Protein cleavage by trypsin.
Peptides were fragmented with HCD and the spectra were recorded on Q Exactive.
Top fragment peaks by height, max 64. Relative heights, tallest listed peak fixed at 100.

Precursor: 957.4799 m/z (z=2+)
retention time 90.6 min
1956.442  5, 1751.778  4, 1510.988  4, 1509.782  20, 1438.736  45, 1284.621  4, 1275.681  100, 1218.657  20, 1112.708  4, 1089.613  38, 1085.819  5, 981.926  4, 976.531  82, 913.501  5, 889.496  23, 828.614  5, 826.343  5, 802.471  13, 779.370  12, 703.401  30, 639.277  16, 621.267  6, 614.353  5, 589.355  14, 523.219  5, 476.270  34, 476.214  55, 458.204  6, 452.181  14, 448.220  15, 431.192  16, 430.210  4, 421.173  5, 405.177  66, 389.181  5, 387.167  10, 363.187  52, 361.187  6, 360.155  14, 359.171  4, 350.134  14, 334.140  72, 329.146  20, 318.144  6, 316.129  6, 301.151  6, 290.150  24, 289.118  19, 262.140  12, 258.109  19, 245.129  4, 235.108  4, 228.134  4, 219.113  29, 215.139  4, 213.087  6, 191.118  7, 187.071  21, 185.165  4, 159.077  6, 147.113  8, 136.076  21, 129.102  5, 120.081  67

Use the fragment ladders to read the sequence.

A neutral mass of 1912.945 Da follows from the precursor at m/z 957.4799 with charge 2+.

y series, C-terminal residue first, counted from water plus a proton (19.018):
y1 147.113: +128.095 = K
y2 262.140: +115.027 = D
y3 363.187: +101.047 = T
y4 476.270: +113.083 = L/I
y5 589.355: +113.085 = L/I
y6 703.401: +114.046 = N
y7 802.471: +99.070 = V
y8 889.496: +87.025 = S
y9 976.531: +87.035 = S
y10 1089.613: +113.082 = L/I
y11 1218.657: +129.044 = E
y12 1275.681: +57.024 = G
y13 1438.736: +163.055 = Y
y14 1509.782: +71.046 = A
How far from the last y ion to MH+? 404.17 = an open gap

b ladder as read from the N-terminus, with a proton (1.007) as the base:
b ion 187.071: +186.064 = a mass that would fit W, or A + D, or E + G
b ion 334.140: +147.069 = F
b ion 405.177: +71.037 = A
b ion 476.214: +71.037 = A
b ion 639.277: +163.063 = Y

That gives [186.064]FAAYGELSSVNLLTDK; these steps do not settle the rest. Any L could be I.

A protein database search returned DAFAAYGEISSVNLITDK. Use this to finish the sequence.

- DA: calculated 186.064, observed 186.064
Peptide mass: 1912.942 Da (calculated).

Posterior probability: 99%
Fragment matches: 120.081 imm(F), 129.102 y1-H2O, 136.076 imm(Y), 147.113 y1, 159.077 a2, 187.071 b2, 191.118 internal-AF-CO, 215.139 internal-IT, 219.113 internal-AF, 228.134 internal-NL, 235.108 internal-AY, 262.140 y2, 290.150 internal-AFA, 301.151 internal-SVN, 316.129 b3-H2O, 334.140 b3, 350.134 internal-YGE, 361.187 internal-AFAA, 363.187 y3, 387.167 b4-H2O, 405.177 b4, 421.173 internal-AYGE, 448.220 a5, 458.204 b5-H2O, 476.214 b5, 476.270 y4, 589.355 y5, 621.267 b6-H2O, 639.277 b6, 703.401 y6, 802.471 y7, 889.496 y8, 976.531 y9, 1089.613 y10, 1218.657 y11, 1275.681 y12, 1438.736 y13, 1509.782 y14